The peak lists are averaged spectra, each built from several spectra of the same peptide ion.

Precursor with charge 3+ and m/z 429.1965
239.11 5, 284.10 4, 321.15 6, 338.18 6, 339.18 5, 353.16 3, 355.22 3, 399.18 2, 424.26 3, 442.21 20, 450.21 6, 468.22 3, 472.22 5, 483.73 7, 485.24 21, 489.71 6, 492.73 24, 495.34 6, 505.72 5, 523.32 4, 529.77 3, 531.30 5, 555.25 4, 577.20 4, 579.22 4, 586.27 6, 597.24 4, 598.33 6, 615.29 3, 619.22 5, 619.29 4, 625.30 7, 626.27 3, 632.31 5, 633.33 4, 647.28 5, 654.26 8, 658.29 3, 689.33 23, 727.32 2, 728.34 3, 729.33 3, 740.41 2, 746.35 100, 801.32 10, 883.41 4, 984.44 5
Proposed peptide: DWTHGGFFYR (99%)
Modified residues: none
Interpreted peaks: 338.18 (y2), 485.24 (y3), 632.31 (y4), 689.33 (y5), 746.35 (y6), 883.41 (y7), 442.21 (y7++), 984.44 (y8), 492.73 (y8++), 597.24 (b5), 654.26 (b6), 801.32 (b7), 321.15 (y2-NH3), 468.22 (y3-NH3), 615.29 (y4-NH3), 729.33 (y6-NH3), 483.73 (y8-H2O++), 284.10 (b2-H2O), 579.22 (b5-H2O), 626.27 (a6), 239.11 (int TH), 353.16 (int THGG), 399.18 (int HGGF)

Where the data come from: organism=Zea mays. How were the ions fragmented? By CID.